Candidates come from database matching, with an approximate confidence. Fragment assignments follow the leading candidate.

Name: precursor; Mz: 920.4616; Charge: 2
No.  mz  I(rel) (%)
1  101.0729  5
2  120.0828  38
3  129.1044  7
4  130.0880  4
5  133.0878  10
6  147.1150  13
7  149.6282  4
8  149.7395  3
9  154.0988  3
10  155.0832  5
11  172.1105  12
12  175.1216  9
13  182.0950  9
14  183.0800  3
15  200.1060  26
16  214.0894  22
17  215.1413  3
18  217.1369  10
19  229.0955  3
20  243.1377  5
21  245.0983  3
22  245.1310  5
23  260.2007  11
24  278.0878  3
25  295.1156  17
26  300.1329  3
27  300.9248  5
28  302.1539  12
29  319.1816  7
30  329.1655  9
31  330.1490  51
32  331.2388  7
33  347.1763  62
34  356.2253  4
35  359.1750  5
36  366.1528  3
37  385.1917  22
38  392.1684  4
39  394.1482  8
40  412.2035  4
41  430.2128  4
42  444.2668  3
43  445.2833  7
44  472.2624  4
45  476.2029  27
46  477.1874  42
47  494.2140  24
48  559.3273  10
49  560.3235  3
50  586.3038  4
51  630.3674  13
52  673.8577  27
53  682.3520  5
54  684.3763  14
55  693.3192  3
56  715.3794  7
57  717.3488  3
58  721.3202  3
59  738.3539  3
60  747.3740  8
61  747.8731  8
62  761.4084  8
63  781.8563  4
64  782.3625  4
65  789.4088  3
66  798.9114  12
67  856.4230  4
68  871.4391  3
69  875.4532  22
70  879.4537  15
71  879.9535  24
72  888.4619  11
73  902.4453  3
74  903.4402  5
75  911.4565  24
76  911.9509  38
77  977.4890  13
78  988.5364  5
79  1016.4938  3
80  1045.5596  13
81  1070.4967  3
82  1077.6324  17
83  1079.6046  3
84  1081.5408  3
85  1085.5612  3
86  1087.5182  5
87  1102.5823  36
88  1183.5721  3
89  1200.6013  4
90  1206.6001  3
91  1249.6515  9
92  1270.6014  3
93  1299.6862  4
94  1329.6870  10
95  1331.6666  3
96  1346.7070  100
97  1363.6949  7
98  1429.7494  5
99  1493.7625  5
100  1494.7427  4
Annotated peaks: y1 +K at 147.12, y2 +L at 260.20, y3 +A at 331.24, y4 +N at 445.28, y5 +N at 559.33, y6 +A at 630.37, y7 +M at 761.41, y8 +N at 875.45, y9 +I at 988.54, y10 +G at 1045.56, y11 +G at 1102.58, y12 +F at 1249.65, y13 +P at 1346.71, y13++ at 673.86, y14++ +M(+15.99) at 747.37, y16++ +AF at 856.42, b2 +QA at 200.11, b3 +F at 347.18, b4 +M(+15.99) at 494.21, y1-H2O at 129.10, y1-NH3 at 130.09, y11-NH3 at 1085.56, y13-NH3 at 1329.69, y14-CH4SO at 1429.75, y14-CH4SO++ at 715.38, b2-H2O at 182.10, b2-NH3 at 183.08, b3-H2O at 329.17, b3-NH3 at 330.15, b4-CH4SO at 430.21, b4-H2O at 476.20, b4-NH3 at 477.19, a1 at 101.07, a2 at 172.11, a3 at 319.18, precursor-CH4SO++ at 888.46, precursor-H2O++ at 911.46, precursor-NH3++ at 911.95, internal PF-CO at 217.14, internal NN at 229.10, internal M(+15.99)P at 245.10, internal PF at 245.13, internal FM(+15.99) at 295.12, internal ANN at 300.13, internal PFG at 302.15, internal PFGG at 359.18, internal AFM(+15.99) at 366.15, internal FM(+15.99)P at 392.17, internal PFGGI at 472.26, internal PFGGIN at 586.30, F immonium at 120.08, y14++ 13C at 747.87
Ranked matches:
1) QAFM(+15.99)PFGGINMANNALK: 99%
PTMs: oxidation on M4
Matched intensity: 73%
Cleavages seen: 16 of 16
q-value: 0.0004
Organism: Carnobacterium divergens
Residues whose order the peaks leave open: none

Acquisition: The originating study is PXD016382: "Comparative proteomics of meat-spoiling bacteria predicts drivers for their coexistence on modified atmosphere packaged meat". Recorded for this sample: material: bacterial cells; medium: meat simulation medium; time: exponential growth phase. The protein sample was treated with trypsin for digestion. Run on Q Exactive HF-X, fragmented with HCD.